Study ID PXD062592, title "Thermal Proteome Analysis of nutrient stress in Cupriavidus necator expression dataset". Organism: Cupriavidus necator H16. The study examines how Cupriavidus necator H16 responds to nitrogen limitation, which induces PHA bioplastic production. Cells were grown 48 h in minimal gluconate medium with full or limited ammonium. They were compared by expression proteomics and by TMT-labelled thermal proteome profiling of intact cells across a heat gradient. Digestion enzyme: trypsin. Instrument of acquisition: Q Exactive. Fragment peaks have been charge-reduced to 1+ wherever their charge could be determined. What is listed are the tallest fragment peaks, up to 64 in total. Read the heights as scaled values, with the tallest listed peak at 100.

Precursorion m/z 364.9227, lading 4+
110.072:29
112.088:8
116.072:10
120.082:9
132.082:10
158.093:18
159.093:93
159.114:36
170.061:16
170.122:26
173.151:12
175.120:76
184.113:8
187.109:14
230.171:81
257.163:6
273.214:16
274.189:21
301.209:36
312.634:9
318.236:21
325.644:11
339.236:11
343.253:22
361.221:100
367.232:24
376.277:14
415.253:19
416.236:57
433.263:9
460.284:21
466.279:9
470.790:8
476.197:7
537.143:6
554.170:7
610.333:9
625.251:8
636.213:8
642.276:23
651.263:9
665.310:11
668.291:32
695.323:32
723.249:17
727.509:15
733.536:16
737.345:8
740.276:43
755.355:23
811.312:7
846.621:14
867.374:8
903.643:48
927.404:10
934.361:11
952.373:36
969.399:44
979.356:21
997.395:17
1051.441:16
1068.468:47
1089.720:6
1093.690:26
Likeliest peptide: (tmt)-ADNGDAWVSVR with a calcium ion in place of two protons (+37.947 Da) (unlocalised) [0.90]
Protein match: Chaperone protein DnaK (dnaK, Q0K757) | Species: Cupriavidus necator
Annotated peaks: 361.221 y3, 159.093 immonium W, 230.171 tag ion, 175.120 y1, 416.236 b2, 969.399 a7, 740.276 b5, 301.209 b1, 274.189 y2, 158.093 y1-NH3, 723.249 b5-NH3, 997.395 b7, 273.214 a1, 927.404 y8, 112.088 immonium R-NH3, 811.312 b6, 257.163 y2-NH3